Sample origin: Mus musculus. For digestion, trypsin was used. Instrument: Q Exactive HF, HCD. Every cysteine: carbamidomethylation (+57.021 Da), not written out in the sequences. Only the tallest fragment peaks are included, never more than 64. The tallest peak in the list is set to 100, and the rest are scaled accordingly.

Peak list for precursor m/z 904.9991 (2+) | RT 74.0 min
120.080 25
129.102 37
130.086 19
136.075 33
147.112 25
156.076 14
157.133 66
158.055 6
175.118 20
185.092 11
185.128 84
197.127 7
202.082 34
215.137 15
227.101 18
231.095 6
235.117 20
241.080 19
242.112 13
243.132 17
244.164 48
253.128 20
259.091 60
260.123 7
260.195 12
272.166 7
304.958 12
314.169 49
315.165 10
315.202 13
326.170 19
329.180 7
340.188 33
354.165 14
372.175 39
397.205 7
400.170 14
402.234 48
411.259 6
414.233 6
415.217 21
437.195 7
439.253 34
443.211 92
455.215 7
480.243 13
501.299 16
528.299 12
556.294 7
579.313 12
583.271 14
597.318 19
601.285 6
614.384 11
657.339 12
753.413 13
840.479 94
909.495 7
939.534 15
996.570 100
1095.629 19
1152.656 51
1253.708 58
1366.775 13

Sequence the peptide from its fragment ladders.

The precursor appears at m/z 904.9991 with charge 2+; its neutral mass is 1807.984 Da.

Stepping through the y ions from the C-terminus, beginning from water plus a proton (19.018):
y1 147.112: +128.094 = K
y2 244.164: +97.052 = P
y3 315.202: +71.038 = A
y4 402.234: +87.032 = S
y5 501.299: +99.065 = V
y6 614.384: +113.085 = L/I
y8 840.479: +226.095 = a gap that may be E + P (this step gives no order)
y9 939.534: +99.055 = V
y10 996.570: +57.036 = G
y11 1095.629: +99.059 = V
y12 1152.656: +57.027 = G
y13 1253.708: +101.052 = T
y14 1366.775: +113.067 = L/I
From the final y ion to the whole peptide (MH+): 442.22 = a gap, left open

Starting from a proton (1.007), the b series reads from the N-terminus:
b2 185.128: +184.121 = a gap that may be A + L/I (this step gives no order)
b3 314.169: +129.041 = E
b4 443.211: +129.042 = E
b5 556.294: +113.083 = L/I
b6 657.339: +101.045 = T

Combined: <gap 184.121>EELTGVGV<gap 226.095>LVSAPK. These steps give only the mass of each gap. Any L could be I.

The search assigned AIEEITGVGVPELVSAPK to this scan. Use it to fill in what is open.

184.121: AI, 184.121 by calculation
226.095: PE, 226.095 by calculation
Total: 1807.993 Da calculated, 1807.984 Da from the precursor.

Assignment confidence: confident, 99%
Peak annotations:
147.112: y1
244.164: y2
315.202: y3
402.234: y4
501.299: y5
614.384: y6
840.479: y8
939.534: y9
996.570: y10
1095.629: y11
1152.656: y12
1253.708: y13
1366.775: y14
185.128: b2
314.169: b3
443.211: b4
556.294: b5
657.339: b6
129.102: y1-H2O
130.086: y1-NH3
157.133: a2
415.217: a4
528.299: a5
197.127: internal VP
215.137: internal IT
227.101: internal PE
231.095: internal EE-CO
241.080: internal EE-H2O
243.132: internal IE
259.091: internal EE
315.165: internal TGVG
326.170: internal VPE
340.188: internal PEL
354.165: internal IEE-H2O
372.175: internal IEE
439.253: internal VPEL
597.318: internal PELVSA